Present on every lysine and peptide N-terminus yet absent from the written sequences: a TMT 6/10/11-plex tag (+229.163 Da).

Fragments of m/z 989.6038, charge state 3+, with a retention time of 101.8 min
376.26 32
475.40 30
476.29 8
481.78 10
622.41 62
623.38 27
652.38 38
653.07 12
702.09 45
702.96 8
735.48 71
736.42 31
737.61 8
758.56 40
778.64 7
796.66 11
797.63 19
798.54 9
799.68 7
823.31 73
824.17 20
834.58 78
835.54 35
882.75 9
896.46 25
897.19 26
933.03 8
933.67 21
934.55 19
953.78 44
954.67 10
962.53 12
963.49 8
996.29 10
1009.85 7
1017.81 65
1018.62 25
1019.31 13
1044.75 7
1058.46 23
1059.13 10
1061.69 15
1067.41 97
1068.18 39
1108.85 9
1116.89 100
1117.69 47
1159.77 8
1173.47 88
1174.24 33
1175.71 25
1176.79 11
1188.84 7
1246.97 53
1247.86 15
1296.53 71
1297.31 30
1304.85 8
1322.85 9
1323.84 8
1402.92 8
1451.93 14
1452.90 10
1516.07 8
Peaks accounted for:
376.26  y1
475.40  y2
622.41  y3
735.48  y4
834.58  y5
933.67  y6
1061.69  y7
1175.71  y8
1322.85  y9
1451.93  y10
962.53  b4
481.78  b4 2+
1188.84  b6
652.38  b7 2+
1402.92  b8
702.09  b8 2+
1516.07  b9
758.56  b9 2+
823.31  b10 2+
896.46  b11 2+
953.78  b12 2+
1017.81  b13 2+
1067.41  b14 2+
1116.89  b15 2+
1173.47  b16 2+
1246.97  b17 2+
1296.53  b18 2+
1044.75  y7-NH3
476.29  y2 13C
623.38  y3 13C
736.42  y4 13C
835.54  y5 13C
963.49  b4 13C
1176.79  y8 13C
1323.84  y9 13C
1452.90  y10 13C
Possible peptides:
  KLFDLLDVLEFNQVVIFVK | 99%
Modified residues: only the fixed ones
Monoisotopic mass: 2965.7865 Da
Error: +1.0 ppm
Bond coverage: 14 of 18
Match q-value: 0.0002
Source protein: Spliceosome RNA helicase DDX39B (DDX39B, Q13838)
Taxon: Homo sapiens
Precursor neutral mass: 2965.790 Da

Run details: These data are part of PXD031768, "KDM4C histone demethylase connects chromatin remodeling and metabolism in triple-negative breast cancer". Source species: Homo sapiens. Sample conditions: extract: KDM4C chromatin immunoprecipitation (RIME). Protein digestion was performed with trypsin. These are CID spectra acquired on LTQ Orbitrap Velos. Fragments were measured at unit resolution, so match them within 0.5 m/z.